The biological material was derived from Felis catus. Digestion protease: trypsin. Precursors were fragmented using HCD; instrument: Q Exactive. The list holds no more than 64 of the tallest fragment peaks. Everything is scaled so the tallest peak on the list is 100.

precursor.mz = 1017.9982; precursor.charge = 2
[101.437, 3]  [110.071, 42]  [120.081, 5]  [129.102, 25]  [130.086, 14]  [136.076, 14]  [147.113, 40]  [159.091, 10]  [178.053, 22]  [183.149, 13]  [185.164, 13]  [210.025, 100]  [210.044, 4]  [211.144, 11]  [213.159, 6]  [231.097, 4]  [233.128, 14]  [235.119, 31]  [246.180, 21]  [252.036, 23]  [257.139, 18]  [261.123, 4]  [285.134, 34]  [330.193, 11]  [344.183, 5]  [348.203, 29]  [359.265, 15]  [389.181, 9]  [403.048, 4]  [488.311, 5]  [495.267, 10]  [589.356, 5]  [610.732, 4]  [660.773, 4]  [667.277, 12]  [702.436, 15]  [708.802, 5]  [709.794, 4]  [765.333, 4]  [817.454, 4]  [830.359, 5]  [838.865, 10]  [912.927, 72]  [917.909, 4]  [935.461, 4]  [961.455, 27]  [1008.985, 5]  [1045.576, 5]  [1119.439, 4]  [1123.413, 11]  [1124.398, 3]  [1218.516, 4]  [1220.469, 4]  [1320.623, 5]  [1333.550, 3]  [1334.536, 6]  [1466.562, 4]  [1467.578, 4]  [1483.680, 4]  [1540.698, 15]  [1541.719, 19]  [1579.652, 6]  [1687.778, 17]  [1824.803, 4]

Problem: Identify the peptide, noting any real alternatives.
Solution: IPHFGYC[Carbamidomethyl]DEVDLTELVK
Est. probability: 99%
Alternatives: none

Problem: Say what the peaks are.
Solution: 110.07 is immonium H, 120.08 is immonium F, 129.10 is y1-H2O, 130.09 is y1-NH3, 136.08 is immonium Y, 147.11 is y1, 183.15 is a2, 185.16 is int. LV-CO, 211.14 is b2, 213.16 is int. LV, 231.10 is int. TE, 235.12 is int. PH, 246.18 is y2, 257.14 is int. HF-CO, 285.13 is int. HF, 330.19 is b3-H2O, 344.18 is int. LTE, 348.20 is b3, 359.27 is y3, 488.31 is y4, 495.27 is b4, 589.36 is y5, 667.28 is b11^2, 702.44 is y6, 765.33 is b13-H2O^2, 817.45 is y7, 838.87 is b14^2, 912.93 is y15^2, 961.46 is y16^2, 1008.99 is precursor-H2O^2, 1045.58 is y9, 1119.44 is b9, 1218.52 is b10, 1320.62 is y11, 1333.55 is b11, 1483.68 is y12, 1540.70 is y13, 1687.78 is y14

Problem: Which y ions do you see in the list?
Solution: y1, y2, y3, y4, y5, y6, y7, y9, y11, y12, y13, y14, y15 and y16.